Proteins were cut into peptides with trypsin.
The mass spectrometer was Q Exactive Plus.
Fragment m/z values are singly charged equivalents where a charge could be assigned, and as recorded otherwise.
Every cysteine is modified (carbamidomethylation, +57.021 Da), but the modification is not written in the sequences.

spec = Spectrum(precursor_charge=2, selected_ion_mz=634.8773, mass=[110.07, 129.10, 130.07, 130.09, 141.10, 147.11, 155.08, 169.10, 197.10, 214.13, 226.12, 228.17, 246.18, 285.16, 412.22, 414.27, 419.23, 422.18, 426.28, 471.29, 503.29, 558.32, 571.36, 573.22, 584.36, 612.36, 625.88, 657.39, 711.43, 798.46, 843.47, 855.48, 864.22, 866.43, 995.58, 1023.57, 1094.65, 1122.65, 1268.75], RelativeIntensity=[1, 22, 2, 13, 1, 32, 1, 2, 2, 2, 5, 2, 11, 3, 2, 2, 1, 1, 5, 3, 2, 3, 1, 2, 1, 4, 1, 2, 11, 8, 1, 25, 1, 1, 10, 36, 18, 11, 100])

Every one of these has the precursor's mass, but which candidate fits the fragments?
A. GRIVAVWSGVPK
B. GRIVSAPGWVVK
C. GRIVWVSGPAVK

Best fit: C
b and y ions with a match: 5 for A, 8 for B and 15 for C.

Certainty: 0.99
Peak annotations:
- 129.10: y1-18
- 130.09: y1-17
- 141.10: int(PA-28)
- 147.11: y1
- 155.08: int(GP)
- 169.10: int(PA)
- 197.10: b2-17
- 214.13: b2
- 226.12: int(GPA)
- 228.17: y2-18
- 246.18: y2
- 414.27: y4
- 426.28: b4
- 471.29: y5
- 503.29: b10-18^2+
- 558.32: y6
- 612.36: b5
- 625.88: parent-18^2+
- 657.39: y7
- 711.43: b6
- 798.46: b7
- 843.47: y8
- 855.48: b8
- 995.58: a10
- 1023.57: b10
- 1094.65: a11
- 1122.65: b11
- 1268.75: parent